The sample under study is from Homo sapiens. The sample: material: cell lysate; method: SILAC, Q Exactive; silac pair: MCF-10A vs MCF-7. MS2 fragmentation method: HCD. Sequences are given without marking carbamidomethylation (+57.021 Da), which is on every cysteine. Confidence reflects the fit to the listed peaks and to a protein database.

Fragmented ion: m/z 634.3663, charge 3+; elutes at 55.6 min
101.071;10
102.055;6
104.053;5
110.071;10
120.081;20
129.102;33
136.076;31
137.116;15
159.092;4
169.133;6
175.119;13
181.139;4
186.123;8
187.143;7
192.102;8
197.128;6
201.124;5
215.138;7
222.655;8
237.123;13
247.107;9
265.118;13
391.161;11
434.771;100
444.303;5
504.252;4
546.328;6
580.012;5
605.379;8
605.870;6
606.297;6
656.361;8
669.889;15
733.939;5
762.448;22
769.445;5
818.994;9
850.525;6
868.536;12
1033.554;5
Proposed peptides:
1. YTIGKEIIDPVLDRIR (prob. 99%)
Modifications: none
Formula: C86H145N23O25
Taxon: Homo sapiens
Neutral mass: 1900.077 Da
Assignments: {"434.771": "y(7)++", "136.076": "Y immonium", "762.448": "y(13)++", "669.889": "y(11)++", "175.119": "y(1)", "237.123": "a(2)", "265.118": "b(2)", "868.536": "y(7)", "247.107": "b(2)-H2O", "818.994": "y(14)++", "186.123": "int GK", "222.655": "y(3)++", "187.143": "int TI-CO", "215.138": "int TI", "102.055": "E immonium", "169.133": "int PV-CO", "546.328": "y(14)+++", "197.128": "int PV", "850.525": "y(7)-H2O", "733.939": "y(12)++", "444.303": "y(3)", "1033.554": "b(9)", "580.012": "y(15)+++"}